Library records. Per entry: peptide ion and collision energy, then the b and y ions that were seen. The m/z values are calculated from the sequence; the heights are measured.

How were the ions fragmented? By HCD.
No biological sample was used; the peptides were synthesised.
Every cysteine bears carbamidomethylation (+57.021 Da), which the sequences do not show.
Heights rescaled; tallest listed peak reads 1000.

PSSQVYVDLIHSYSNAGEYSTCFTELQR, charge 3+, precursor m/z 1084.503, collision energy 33
175.119,609 "y1"
185.092,534 "b2"
272.124,184 "b3"
303.178,254 "y2"
400.183,1000 "b4"
416.262,296 "y3"
499.251,522 "b5"
646.352,352 "y5"
662.314,179 "b6"
761.383,150 "b7"
793.420,323 "y6"
876.410,260 "b8"
953.451,567 "y7"
989.494,193 "b9"
1054.499,530 "y8"
1075.466,267 "y18++"
1102.578,150 "b10"
1141.531,764 "y9"
1188.550,179 "y20++"
1304.594,588 "y10"
1377.129,161 "y23++"
1426.663,171 "y24++"
1433.637,186 "y11"
1490.658,825 "y12"
1561.695,319 "y13"
1675.738,174 "y14"
1762.770,233 "y15"
1925.833,143 "y16"

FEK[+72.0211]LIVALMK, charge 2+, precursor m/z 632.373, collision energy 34
147.113,327 "y1"
277.118,346 "b2"
278.153,542 "y2"
391.237,294 "y3"
462.274,641 "y4"
477.234,936 "b3"
494.317,101 "y8++"
561.343,614 "y5"
590.318,160 "b4"
674.427,946 "y6"
703.403,75 "b5"
787.511,1000 "y7"
802.471,44 "b6"
873.508,47 "b7"
987.627,682 "y8"
1116.670,167 "y9"

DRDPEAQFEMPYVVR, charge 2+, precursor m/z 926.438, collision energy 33
175.119,1000 "y1"
272.135,201 "b2"
274.187,80 "y2"
373.256,59 "y3"
387.162,694 "b3"
613.258,84 "b5"
633.372,107 "y5"
764.412,242 "y6"
893.455,101 "y7"
1040.523,93 "y8"
1088.464,140 "b9"
1168.582,102 "y9"
1239.619,141 "y10"
1465.714,206 "y12"

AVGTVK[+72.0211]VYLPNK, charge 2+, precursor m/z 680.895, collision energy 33
147.113,145 "y1"
171.113,245 "b2"
228.134,89 "b3"
261.156,115 "y2"
329.182,94 "b4"
358.208,1000 "y3"
467.274,26 "y7++"
471.293,192 "y4"
516.808,24 "y8++"
634.356,238 "y5"
733.424,260 "y6"
890.498,26 "b8"
933.540,338 "y7"
1032.609,137 "y8"
1133.656,54 "y9"
1190.678,201 "y10"

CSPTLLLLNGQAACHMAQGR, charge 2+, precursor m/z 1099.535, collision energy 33
175.119,42 "y1"
232.140,71 "y2"
248.070,133 "b2"
360.199,61 "y3"
431.236,177 "y4"
446.170,107 "b4"
559.254,133 "b5"
562.277,163 "y5"
672.339,203 "b6"
699.336,100 "y6"
707.327,37 "y13++"
763.869,34 "y14++"
785.423,96 "b7"
820.411,47 "y15++"
859.366,219 "y7"
898.507,45 "b8"
930.403,249 "y8"
976.004,52 "y18++"
1001.440,306 "y9"
1129.499,156 "y10"
1186.520,585 "y11"
1300.563,1000 "y12"
1413.647,863 "y13"
1526.731,622 "y14"
1639.816,268 "y15"
1752.900,61 "y16"

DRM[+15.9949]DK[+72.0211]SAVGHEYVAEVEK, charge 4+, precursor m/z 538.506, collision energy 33
147.113,892 "y1"
272.135,176 "b2"
276.155,328 "y2"
367.661,145 "b5++"
375.224,305 "y3"
411.177,176 "b6++"
419.171,121 "b3"
504.266,192 "y4"
534.198,399 "b4"
552.272,336 "y9++"
575.304,529 "y5"
580.783,523 "y10++"
630.317,516 "y11++"
657.791,299 "b11++"
665.836,672 "y12++"
674.372,227 "y6"
709.352,1000 "y13++"
734.314,284 "b5"
739.322,152 "b12++"
821.346,168 "b6"
837.435,428 "y7"
966.478,526 "y8"
1103.537,71 "y9"
1160.558,194 "y10"

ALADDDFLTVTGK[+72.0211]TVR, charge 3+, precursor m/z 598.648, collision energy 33
175.119,115 "y1"
185.128,264 "b2"
256.166,44 "b3"
274.187,41 "y2"
288.179,14 "y4++"
316.690,20 "y5++"
367.214,49 "y6++"
371.193,21 "b4"
375.235,108 "y3"
486.219,19 "b5"
575.351,88 "y4"
601.246,54 "b6"
632.373,627 "y5"
733.420,1000 "y6"
748.315,96 "b7"
760.878,6 "b14++"
832.489,299 "y7"
861.399,27 "b8"
933.536,424 "y8"
962.447,21 "b9"
1046.620,82 "y9"
1193.689,19 "y10"

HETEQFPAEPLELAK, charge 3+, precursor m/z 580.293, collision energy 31
147.113,229 "y1"
218.150,90 "y2"
249.103,112 "b4++"
267.109,274 "b2"
313.132,79 "b5++"
331.234,93 "y3"
335.710,103 "y6++"
368.156,108 "b3"
386.667,40 "b6++"
460.277,80 "y4"
470.712,12 "b8++"
484.277,291 "y9++"
497.199,260 "b4"
573.361,28 "y5"
583.759,11 "b10++"
625.258,1000 "b5"
670.413,726 "y6"
772.326,767 "b6"
799.456,158 "y7"
801.406,4 "y14++"
870.493,389 "y8"
940.416,72 "b8"
967.546,683 "y9"
1069.458,10 "b9"

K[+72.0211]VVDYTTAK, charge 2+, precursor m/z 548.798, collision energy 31
147.113,775 "y1"
218.150,86 "y2"
300.192,460 "b2"
319.198,89 "y3"
399.260,20 "b3"
420.245,50 "y4"
475.745,162 "b8++"
583.309,115 "y5"
677.350,8 "b5"
698.336,257 "y6"
797.404,1000 "y7"
896.472,236 "y8"

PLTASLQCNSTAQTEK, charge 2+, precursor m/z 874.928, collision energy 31
147.113,350 "y1"
211.144,1000 "b2"
276.155,168 "y2"
312.192,644 "b3"
377.203,356 "y3"
383.229,296 "b4"
470.261,251 "b5"
505.262,241 "y4"
576.299,207 "y5"
583.345,145 "b6"
583.759,80 "y10++"
677.346,165 "y6"
683.817,29 "y12++"
711.404,327 "b7"
719.336,21 "y13++"
764.378,140 "y7"
871.434,40 "b8"
878.421,255 "y8"
1038.452,661 "y9"
1072.509,3 "b10"
1166.511,432 "y10"
1244.594,29 "b12"
1279.595,188 "y11"
1366.627,450 "y12"
1437.664,167 "y13"
1538.712,341 "y14"
1651.796,60 "y15"

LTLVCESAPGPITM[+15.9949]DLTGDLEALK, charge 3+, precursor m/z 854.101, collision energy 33
147.113,450 "y1"
215.139,318 "b2"
260.197,221 "y2"
328.223,164 "b3"
331.234,310 "y3"
427.292,141 "b4"
460.277,174 "y4"
573.361,349 "y5"
611.305,100 "y11++"
688.388,70 "y6"
745.409,664 "y7"
766.897,150 "y14++"
795.408,63 "y15++"
843.935,545 "y16++"
846.457,1000 "y8"
879.453,68 "y17++"
959.541,404 "y9"
1074.568,594 "y10"
1221.603,296 "y11"
1322.651,406 "y12"
1589.809,61 "y15"

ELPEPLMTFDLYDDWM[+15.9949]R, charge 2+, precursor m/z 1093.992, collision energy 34
175.119,886 "y1"
243.134,678 "b2"
322.154,105 "y2"
340.187,317 "b3"
508.234,696 "y3"
623.261,631 "y4"
738.288,377 "y5"
811.355,97 "y12++"
859.881,196 "y13++"
901.351,605 "y6"
1014.435,676 "y7"
1129.462,695 "y8"
1276.530,823 "y9"
1377.578,1000 "y10"
1508.618,826 "y11"
1621.703,141 "y12"
1718.755,409 "y13"